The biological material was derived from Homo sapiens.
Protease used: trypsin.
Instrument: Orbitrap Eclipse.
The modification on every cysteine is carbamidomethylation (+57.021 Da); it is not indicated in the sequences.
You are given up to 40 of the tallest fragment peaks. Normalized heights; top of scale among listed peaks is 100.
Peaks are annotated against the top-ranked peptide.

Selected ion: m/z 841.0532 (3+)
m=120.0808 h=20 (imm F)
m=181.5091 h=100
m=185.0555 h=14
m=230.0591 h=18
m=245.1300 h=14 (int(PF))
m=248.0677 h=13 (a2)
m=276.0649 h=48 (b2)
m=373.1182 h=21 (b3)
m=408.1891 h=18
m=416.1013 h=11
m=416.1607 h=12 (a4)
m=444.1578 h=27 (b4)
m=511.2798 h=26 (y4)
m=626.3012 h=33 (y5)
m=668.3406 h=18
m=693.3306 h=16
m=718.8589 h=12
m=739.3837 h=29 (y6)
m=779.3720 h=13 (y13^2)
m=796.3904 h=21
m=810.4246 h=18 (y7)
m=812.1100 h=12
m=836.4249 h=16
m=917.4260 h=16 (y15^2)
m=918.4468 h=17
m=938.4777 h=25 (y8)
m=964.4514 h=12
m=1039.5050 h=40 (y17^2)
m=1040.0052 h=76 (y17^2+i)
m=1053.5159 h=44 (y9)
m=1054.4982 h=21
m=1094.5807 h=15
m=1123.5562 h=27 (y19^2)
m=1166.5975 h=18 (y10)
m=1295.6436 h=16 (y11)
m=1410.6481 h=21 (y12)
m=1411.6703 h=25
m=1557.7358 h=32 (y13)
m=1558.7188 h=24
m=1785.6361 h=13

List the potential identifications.
CDPAPFYLFDEIDQALDAQHR
Est. probability: 99%
Not ruled out: none found

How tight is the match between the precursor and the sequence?
Using the theoretical m/z of 841.0533, one obtains an error of -0.1 ppm.